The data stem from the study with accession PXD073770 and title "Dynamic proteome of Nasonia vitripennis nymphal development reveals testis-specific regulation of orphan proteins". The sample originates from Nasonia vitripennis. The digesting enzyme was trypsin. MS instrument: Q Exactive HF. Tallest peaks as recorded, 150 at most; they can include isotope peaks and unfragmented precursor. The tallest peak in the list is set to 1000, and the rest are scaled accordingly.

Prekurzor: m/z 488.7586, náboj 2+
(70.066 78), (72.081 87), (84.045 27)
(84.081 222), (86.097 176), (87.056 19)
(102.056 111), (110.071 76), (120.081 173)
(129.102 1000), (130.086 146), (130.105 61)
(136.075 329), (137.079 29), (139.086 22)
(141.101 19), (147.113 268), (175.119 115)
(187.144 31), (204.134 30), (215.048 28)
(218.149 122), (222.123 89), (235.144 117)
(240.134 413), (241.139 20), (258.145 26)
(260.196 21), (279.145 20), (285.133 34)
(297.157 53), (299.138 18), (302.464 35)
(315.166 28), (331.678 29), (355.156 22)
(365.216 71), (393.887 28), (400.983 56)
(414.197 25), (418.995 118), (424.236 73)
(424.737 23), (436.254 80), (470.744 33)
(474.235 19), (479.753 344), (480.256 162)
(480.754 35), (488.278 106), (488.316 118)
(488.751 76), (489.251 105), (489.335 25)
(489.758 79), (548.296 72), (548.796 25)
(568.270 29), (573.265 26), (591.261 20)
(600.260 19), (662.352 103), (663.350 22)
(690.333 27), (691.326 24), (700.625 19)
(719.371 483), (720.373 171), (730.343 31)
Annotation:
* 147.113 = y1
* 218.149 = y2
* 365.216 = y3
* 436.254 = y4
* 662.352 = y6
* 331.678 = y6++
* 719.371 = y7
* 424.236 = y8++
* 258.145 = b2
* 315.166 = b3
* 129.102 = y1-H2O
* 130.086 = y1-NH3
* 240.134 = b2-H2O
* 297.157 = b3-H2O
* 102.056 = a1
* 479.753 = prec-H2O++
* 70.066 = imm(P)
* 84.045 = imm(E-H2O)
* 84.081 = imm(K-NH3)
* 120.081 = imm(F)
* 130.105 = y1-H2O isotope
* 241.139 = b2-H2O isotope
* 424.737 = y8++ isotope
* 480.256 = prec-H2O++ isotope
* 480.754 = prec-H2O++ 2nd isotope
* 663.350 = y6 isotope
* 720.373 = y7 isotope
Top candidate: EKGPEAFAK [0.99]
Formula: C44H69N11O14
Share of listed intensity explained: 64%
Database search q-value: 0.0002
Protein match: Pyruvate carboxylase (100115516, A0A7M7TEM9)
Position in protein: 565-573